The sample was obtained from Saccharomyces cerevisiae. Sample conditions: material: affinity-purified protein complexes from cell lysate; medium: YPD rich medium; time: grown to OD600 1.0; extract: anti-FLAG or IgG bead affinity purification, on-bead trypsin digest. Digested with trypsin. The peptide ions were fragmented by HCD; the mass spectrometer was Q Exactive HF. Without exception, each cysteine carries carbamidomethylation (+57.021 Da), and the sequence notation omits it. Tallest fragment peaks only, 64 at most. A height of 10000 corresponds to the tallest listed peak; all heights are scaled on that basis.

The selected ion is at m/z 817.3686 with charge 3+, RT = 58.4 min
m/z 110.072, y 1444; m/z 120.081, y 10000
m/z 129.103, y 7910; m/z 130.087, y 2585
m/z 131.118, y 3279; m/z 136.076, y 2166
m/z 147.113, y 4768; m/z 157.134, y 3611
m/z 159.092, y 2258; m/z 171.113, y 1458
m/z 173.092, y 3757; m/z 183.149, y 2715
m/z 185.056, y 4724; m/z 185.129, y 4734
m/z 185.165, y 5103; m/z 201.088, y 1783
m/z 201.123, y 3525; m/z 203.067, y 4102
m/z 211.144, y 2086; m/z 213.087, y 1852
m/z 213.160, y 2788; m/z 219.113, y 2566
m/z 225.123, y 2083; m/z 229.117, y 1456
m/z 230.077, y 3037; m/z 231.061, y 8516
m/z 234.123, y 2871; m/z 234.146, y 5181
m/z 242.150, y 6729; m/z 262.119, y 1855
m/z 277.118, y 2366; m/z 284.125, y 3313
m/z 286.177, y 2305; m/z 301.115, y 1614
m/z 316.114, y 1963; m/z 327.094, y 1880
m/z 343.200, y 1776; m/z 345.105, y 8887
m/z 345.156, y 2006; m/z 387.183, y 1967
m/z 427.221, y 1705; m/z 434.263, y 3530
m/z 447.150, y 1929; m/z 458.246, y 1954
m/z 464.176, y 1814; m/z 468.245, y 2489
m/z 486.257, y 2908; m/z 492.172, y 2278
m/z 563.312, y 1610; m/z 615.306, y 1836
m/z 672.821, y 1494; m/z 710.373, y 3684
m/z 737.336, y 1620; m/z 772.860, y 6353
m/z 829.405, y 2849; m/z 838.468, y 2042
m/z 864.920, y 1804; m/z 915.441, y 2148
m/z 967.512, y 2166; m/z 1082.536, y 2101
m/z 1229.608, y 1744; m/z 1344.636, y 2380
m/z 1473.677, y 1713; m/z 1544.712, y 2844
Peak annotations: y1 147.11, y2 234.15, y4 434.26, y6 710.37, y7 838.47, y8 967.51, y9 1082.54, y10 1229.61, y10++ 615.31, y11 1344.64, y11++ 672.82, y12 1473.68, y12++ 737.34, y13 1544.71, y13++ 772.86, y14++ 829.41, y15++ 864.92, y16++ 915.44, b2 231.06, b3 345.11, b4 492.17, y1-H2O 129.10, y1-NH3 130.09, b3-H2O 327.09, a2 203.07, a4 464.18, int. AI-CO 157.13, int. TA 173.09, int. AI 185.13, int. AE 201.09, int. SL 201.12, int. DN 230.08, int. NF-CO 234.12, int. NF 262.12, int. FE 277.12, int. TAI 286.18, int. AED 316.11, F immonium 120.08
First choice: DDNFETAIAEDFDEKFESLSK - 0.99
Modifications: none; Theoretical neutral mass: 2449.0809 Da; Error: +1.3 ppm; Protein match: Endoplasmic reticulum chaperone BiP (KAR2, P16474); Stretches of unproven order: F16-E17, S18-L19